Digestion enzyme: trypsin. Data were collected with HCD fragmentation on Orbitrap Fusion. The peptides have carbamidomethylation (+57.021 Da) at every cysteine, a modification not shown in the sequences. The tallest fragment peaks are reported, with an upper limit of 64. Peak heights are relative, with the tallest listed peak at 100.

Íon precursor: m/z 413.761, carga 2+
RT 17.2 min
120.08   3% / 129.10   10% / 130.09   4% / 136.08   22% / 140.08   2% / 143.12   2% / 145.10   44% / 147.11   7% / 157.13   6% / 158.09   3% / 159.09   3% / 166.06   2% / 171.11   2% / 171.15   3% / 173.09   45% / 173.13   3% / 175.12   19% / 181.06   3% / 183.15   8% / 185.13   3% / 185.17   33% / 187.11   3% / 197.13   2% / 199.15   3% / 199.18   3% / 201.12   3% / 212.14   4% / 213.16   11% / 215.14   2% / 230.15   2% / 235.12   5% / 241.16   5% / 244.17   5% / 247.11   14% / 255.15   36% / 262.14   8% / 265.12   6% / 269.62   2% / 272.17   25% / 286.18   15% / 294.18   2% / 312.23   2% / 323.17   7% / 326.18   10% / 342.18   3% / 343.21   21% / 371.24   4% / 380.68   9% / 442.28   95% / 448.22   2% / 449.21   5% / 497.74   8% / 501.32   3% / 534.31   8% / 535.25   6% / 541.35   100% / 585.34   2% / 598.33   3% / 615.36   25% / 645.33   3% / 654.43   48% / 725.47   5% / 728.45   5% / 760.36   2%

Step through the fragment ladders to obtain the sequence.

Precursor: m/z 413.761; charge: 2+; neutral mass: 825.507 Da.

The y series is read from the C-terminus and starts from water plus a proton (19.018):
y1 175.12: +156.10 = R
y2 272.17: +97.05 = P
y3 343.21: +71.04 = A
y4 442.28: +99.07 = V
y5 541.35: +99.07 = V
y6 654.43: +113.08 = L/I
y7 725.47: +71.04 = A
Last y ion to whole peptide (MH+): 101.04 = T

The b series goes from the N-terminus, and its starting value is a proton (1.007):
b2 173.09: +172.08 = a mass that would fit A + T
b3 286.18: +113.09 = L/I

Matched to TAIVVAPR, 825.507 Da calc. The masses do not tell L from I, so that choice is not read from the ladders.

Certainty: almost certain, 99%
Peaks accounted for:
m/z 143.12: int VA-CO
m/z 145.10: a2
m/z 157.13: int AI-CO
m/z 158.09: y1-NH3
m/z 171.11: int VA
m/z 171.15: int VV-CO
m/z 173.09: b2
m/z 175.12: y1
m/z 185.13: int AI
m/z 185.17: int IV-CO
m/z 199.15: int VV
m/z 213.16: int IV
m/z 255.15: y2-NH3
m/z 272.17: y2
m/z 286.18: b3
m/z 312.23: int IVV
m/z 326.18: y3-NH3
m/z 343.21: y3
m/z 442.28: y4
m/z 541.35: y5
m/z 654.43: y6
m/z 725.47: y7